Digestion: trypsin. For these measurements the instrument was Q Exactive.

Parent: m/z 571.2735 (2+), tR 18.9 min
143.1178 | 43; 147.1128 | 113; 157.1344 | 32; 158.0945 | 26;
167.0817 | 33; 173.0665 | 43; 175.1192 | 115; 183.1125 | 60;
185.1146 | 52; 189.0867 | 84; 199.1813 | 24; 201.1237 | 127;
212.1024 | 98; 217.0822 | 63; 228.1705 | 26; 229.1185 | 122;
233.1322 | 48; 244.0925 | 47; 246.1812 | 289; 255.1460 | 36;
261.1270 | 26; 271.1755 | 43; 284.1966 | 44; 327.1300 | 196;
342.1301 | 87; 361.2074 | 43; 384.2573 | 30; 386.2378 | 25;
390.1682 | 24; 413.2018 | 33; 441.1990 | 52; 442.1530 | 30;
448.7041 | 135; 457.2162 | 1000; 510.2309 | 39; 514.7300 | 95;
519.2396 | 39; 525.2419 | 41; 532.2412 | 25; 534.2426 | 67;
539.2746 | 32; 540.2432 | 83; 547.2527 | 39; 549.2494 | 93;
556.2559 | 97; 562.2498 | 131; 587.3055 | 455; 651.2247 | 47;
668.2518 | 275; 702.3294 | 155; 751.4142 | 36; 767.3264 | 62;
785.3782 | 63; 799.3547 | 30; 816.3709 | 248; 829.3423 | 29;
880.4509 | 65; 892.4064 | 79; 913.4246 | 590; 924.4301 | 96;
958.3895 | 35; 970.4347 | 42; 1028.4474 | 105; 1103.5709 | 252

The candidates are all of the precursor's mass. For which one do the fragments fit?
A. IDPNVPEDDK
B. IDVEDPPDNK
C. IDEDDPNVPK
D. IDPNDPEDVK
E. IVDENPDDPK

Which one? D, IDPNDPEDVK. Matched fragment ions of the b and y series: 9 for A, 6 for B, 6 for C, 11 for D and 3 for E.

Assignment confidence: very high
Matched peaks: 147.1128 [y1], 246.1812 [y2], 361.2074 [y3], 587.3055 [y5], 702.3294 [y6], 816.3709 [y7], 913.4246 [y8], 457.2162 [y8 2+], 1028.4474 [y9], 514.7300 [y9 2+], 229.1185 [b2], 228.1705 [y2-H2O], 448.7041 [y8-NH3 2+], 201.1237 [a2], 212.1024 [internal-PN], 327.1300 [internal-DPN], 342.1301 [internal-DPE], 441.1990 [internal-PEDV], 442.1530 [internal-DPND], 668.2518 [internal-PNDPED]